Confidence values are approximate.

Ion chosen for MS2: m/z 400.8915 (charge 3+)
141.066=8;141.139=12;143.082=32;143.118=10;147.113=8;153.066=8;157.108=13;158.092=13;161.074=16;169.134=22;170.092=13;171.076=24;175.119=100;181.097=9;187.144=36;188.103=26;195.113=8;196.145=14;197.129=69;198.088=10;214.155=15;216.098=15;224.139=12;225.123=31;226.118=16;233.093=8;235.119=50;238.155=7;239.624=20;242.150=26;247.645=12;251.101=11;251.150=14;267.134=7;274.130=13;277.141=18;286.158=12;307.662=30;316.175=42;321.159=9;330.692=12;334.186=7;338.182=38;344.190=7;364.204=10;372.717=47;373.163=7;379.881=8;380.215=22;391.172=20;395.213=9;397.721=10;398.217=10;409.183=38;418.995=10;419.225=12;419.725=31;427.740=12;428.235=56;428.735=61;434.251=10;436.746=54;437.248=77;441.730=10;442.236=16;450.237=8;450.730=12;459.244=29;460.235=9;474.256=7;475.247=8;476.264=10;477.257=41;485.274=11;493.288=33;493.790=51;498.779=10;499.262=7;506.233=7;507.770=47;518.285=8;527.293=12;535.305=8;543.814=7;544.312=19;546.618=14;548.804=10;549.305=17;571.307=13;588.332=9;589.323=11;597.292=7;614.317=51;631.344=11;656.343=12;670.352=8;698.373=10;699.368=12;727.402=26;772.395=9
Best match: NTLQLHRYR
Confidence: secure, 99%
Mods: none; Backbone bonds with an ion: 8 of 8; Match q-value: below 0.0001; Neutral mass: 1199.653 Da
Assigned peaks: {"y1": 175.119, "y6-NH3^2 iso1": 428.735, "y6-NH3^2": 428.235, "y6^2": 436.746, "y4-NH3": 614.317, "y5^2": 372.717, "y4^2": 316.175, "y3-NH3": 477.257, "y2": 338.182, "y7^2": 493.288, "y4-NH3^2": 307.662, "a2": 188.103, "y5-NH3": 727.402, "b2": 216.098, "y1-NH3": 158.092, "y1-H2O": 157.108, "y3^2": 247.645, "y4": 631.344, "b2-H2O": 198.088, "y5-NH3^2": 364.204, "y2-NH3": 321.159, "precursor-NH3^3": 395.213, "y8-NH3^2": 535.305, "y8^2": 543.814}

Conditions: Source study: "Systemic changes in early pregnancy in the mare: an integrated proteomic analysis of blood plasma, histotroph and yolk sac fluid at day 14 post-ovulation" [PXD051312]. The origin of the sample is Equus caballus. Proteins were proteolysed with trypsin. Fragmentation mode: HCD.